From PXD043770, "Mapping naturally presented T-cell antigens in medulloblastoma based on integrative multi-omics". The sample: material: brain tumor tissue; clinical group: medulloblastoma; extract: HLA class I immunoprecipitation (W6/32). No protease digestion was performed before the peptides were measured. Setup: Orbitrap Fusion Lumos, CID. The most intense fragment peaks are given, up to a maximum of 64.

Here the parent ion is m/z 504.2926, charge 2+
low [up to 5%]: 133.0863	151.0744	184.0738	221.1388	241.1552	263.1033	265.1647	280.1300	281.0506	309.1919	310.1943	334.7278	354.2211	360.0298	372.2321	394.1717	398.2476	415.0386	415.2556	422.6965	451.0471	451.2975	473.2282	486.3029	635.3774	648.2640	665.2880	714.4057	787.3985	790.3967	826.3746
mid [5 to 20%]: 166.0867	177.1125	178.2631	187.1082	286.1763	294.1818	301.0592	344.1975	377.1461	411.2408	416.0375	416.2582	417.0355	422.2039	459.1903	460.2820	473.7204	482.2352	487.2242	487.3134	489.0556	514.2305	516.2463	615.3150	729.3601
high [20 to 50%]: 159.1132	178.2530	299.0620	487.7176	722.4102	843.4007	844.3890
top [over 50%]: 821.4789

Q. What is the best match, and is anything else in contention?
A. SVVSDILFK
Est. probability: 99%
Other candidates: -

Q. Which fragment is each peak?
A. 159.1132 = a2, 187.1082 = b2, 286.1763 = b3, 294.1818 = y2, 411.2408 = y7²⁺, 635.3774 = y5, 714.4057 = b7, 722.4102 = y6, 821.4789 = y7